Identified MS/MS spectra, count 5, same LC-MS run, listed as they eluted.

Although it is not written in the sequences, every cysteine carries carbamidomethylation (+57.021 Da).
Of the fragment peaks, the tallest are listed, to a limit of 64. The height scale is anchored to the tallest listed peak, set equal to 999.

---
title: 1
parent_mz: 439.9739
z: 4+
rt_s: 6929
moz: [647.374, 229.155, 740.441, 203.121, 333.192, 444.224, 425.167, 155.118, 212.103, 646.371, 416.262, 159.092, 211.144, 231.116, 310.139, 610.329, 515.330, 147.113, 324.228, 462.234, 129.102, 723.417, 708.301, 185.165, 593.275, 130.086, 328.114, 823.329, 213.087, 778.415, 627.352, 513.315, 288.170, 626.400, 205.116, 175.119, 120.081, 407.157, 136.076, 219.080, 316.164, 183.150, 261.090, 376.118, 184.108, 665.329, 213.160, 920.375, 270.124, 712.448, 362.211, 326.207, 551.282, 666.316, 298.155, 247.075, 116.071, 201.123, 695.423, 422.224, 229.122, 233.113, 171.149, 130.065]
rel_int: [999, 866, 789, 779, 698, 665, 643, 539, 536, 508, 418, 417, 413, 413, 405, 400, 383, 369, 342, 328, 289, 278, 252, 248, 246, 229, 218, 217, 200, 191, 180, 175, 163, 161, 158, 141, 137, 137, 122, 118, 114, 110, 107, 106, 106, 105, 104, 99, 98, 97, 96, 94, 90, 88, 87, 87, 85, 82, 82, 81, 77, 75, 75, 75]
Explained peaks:
- 147.113: y1 +K
- 333.192: y2 +W
- 462.234: y3 +E
- 593.275: y4 +M
- 708.301: y5 +D
- 823.329: y6 +D
- 920.375: y7 +P
- 513.315: b4
- 626.400: b5 +I
- 740.441: b6 +N
- 129.102: y1-H2O
- 130.086: y1-NH3
- 316.164: y2-NH3
- 444.224: y3-H2O
- 723.417: b6-NH3
- 362.211: b6-NH3(2+)
- 712.448: a6
- 310.139: internal-PPD
- 328.114: internal-PDD
- 376.118: internal-DME
- 425.167: internal-PPDD
- 159.092: imm(W)
Best hit: RKVEINPPDDMEWK - 99%

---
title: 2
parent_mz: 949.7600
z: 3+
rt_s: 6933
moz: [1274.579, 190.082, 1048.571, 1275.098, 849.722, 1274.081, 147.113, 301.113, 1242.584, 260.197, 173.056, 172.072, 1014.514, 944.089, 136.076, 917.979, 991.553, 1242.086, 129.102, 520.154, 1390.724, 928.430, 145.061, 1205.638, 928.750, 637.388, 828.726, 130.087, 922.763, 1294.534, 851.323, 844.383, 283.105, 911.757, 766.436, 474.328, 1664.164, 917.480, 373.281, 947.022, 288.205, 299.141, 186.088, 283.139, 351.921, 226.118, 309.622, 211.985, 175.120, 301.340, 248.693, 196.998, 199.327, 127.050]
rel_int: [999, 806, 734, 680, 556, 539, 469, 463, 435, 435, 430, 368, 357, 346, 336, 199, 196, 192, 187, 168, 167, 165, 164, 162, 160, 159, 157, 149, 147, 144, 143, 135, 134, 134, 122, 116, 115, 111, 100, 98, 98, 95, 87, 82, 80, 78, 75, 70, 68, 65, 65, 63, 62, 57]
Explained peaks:
- 147.113: y1 +K
- 260.197: y2 +L
- 373.281: y3 +L
- 474.328: y4 +T
- 637.388: y5 +Y
- 766.436: y6 +E
- 991.553: y8 +PQ
- 1048.571: y9 +G
- 1390.724: y13
- 1014.514: y18(2+)
- 1274.081: y22(2+)
- 849.722: y22(3+)
- 173.056: b2 +DG
- 301.113: b3 +Q
- 1294.534: b23(2+)
- 129.102: y1-H2O
- 130.087: y1-NH3
- 1242.086: y22-CH4SO(2+)
- 283.105: b3-H2O
- 145.061: a2
- 928.430: prec-CH4SO(3+)
- 944.089: prec-NH3(3+)
- 186.088: internal-GQ
- 226.118: internal-QP
- 283.139: internal-GQP
- 520.154: internal-PCM[Oxidation]D
- 136.076: imm(Y)
- 1242.584: y22-CH4SO(2+) 13C
- 1274.579: y22(2+) 13C
Best hit: DGQPCM[Oxidation]DHDRQTGEGVGPQEYTLLK - 99%

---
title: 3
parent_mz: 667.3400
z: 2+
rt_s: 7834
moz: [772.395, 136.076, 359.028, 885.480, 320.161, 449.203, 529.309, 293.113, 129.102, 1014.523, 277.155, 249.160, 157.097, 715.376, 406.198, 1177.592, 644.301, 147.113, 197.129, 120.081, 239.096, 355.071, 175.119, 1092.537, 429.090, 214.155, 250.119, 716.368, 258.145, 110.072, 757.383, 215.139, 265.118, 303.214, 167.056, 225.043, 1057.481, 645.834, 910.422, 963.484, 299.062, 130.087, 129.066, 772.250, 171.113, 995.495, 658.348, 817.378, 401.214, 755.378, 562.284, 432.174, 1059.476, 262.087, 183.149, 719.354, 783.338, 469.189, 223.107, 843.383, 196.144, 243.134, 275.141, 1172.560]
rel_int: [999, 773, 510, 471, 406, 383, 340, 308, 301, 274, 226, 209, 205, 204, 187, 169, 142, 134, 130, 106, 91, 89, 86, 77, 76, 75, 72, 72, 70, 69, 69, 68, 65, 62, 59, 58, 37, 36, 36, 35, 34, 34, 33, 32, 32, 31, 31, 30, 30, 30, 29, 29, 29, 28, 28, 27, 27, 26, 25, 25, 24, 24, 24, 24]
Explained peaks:
- 147.113: y1 +K
- 303.214: y2 +R
- 529.309: y4 +PE
- 658.348: y5 +E
- 715.376: y6 +G
- 772.395: y7 +G
- 885.480: y8 +L
- 1014.523: y9 +E
- 1177.592: y10 +Y
- 157.097: b1 +[Carbamyl]-L
- 320.161: b2 +Y
- 449.203: b3 +E
- 562.284: b4 +L
- 130.087: y1-NH3
- 129.102: a1
- 171.113: internal-LG
- 215.139: internal-EL-CO
- 243.134: internal-EL
- 265.118: internal-YE-CO
- 293.113: internal-YE
- 406.198: internal-YEL
- 136.076: imm(Y)
Best hit: [Carbamyl]-LYELGGEPERK - 99%

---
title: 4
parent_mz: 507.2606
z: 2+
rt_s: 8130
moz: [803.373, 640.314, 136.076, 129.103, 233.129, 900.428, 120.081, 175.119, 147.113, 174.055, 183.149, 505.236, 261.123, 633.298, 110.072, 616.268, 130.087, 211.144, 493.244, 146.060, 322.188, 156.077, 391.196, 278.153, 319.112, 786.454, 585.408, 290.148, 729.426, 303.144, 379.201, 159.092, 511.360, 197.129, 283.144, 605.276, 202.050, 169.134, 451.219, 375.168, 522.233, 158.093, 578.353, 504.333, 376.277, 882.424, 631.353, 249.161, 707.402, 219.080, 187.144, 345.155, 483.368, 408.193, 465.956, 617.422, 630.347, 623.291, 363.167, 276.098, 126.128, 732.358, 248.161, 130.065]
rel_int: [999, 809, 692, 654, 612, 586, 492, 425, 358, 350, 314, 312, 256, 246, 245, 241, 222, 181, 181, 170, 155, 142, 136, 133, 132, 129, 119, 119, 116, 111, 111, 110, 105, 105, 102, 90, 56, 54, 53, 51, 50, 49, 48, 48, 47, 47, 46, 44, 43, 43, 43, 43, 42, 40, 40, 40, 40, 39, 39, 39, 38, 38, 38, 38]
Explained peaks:
- 147.113: y1 +K
- 278.153: y2 +M
- 379.201: y3 +T
- 493.244: y4 +N
- 640.314: y5 +F
- 803.373: y6 +Y
- 900.428: y7 +P
- 211.144: b2 +LP
- 129.103: y1-H2O
- 130.087: y1-NH3
- 261.123: y2-NH3
- 623.291: y5-NH3
- 882.424: y7-H2O
- 183.149: a2
- 345.155: internal-FNT-H2O
- 363.167: internal-FNT
- 408.193: internal-PYF
- 522.233: internal-PYFN
- 120.081: imm(F)
- 136.076: imm(Y)
Best hit: LPYFNTMK - 99%

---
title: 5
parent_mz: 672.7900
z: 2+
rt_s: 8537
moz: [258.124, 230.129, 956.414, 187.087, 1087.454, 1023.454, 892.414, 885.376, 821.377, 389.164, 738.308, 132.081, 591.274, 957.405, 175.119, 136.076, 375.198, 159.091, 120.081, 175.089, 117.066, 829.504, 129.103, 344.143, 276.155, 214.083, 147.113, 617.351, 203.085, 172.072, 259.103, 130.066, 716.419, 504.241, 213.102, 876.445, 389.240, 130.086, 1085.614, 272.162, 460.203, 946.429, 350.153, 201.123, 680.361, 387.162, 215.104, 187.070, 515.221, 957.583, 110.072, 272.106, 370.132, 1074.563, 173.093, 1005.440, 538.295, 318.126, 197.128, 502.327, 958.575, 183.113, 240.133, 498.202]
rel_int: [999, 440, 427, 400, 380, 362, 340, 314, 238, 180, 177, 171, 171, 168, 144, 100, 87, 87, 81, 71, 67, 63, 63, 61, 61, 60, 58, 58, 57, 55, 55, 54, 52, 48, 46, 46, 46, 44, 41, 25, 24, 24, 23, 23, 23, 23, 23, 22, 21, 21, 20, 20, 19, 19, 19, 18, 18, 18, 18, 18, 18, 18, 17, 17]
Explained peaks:
- 175.119: y1 +R
- 375.198: y3 +AE
- 504.241: y4 +E
- 591.274: y5 +S
- 738.308: y6 +M[Oxidation]
- 885.376: y7 +F
- 956.414: y8 +A
- 1087.454: y9 +M
- 258.124: b2 +AW
- 389.164: b3 +M
- 460.203: b4 +A
- 821.377: y7-CH4SO
- 892.414: y8-CH4SO
- 1023.454: y9-CH4SO
- 230.129: a2
- 175.089: internal-MA-CO
- 203.085: internal-MA
- 318.126: internal-WM
- 350.153: internal-MAF
- 120.081: imm(F)
- 159.091: imm(W)
Best hit: AWMAFM[Oxidation]SEAER - 99%

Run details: Sample organism: Homo sapiens. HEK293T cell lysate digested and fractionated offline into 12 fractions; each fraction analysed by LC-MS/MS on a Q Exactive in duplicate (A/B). Enzyme used for proteolysis: trypsin. How were the ions fragmented? By HCD.